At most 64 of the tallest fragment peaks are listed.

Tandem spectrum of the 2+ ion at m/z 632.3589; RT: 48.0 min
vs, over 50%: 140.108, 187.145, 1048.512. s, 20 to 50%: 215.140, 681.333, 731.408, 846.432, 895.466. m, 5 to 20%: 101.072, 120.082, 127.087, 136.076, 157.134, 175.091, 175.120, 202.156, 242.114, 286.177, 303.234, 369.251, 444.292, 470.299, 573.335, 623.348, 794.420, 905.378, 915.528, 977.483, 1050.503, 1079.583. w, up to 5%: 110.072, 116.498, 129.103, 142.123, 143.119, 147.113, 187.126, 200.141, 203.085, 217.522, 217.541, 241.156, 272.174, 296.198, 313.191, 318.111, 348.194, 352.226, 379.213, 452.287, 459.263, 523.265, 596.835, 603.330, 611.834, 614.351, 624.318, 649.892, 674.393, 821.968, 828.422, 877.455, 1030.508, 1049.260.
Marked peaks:
  175.120 y1+
  379.213 y3+
  523.265 y5+
  624.318 y6+
  681.333 y7+
  794.420 y8+
  895.466 y9+
  1079.583 y10+
  369.251 b2+
  470.299 b3+
  877.455 y9-H2O+
  352.226 b2-NH3+
  452.287 b3-H2O+
  157.134 a1+
  623.348 p-H2O++
  120.082 immonium F
Peptide: K(prop)K(prop)TLGTGSFGR (fairly confident)
Molecular formula: C56H94N16O17 | Monoisotopic mass: 1262.6983 Da | Error: +3.9 ppm | Intensity explained: 25% | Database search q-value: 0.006 | Precursor neutral mass: 1262.703 Da

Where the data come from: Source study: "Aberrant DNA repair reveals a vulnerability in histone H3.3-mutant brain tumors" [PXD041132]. The sample was prepared from Homo sapiens. The sample: strain: U2OS; material: cells (histone gel bands from total extract). The peptides come from proteins digested with trypsin. Instrument: Q Exactive HF, HCD.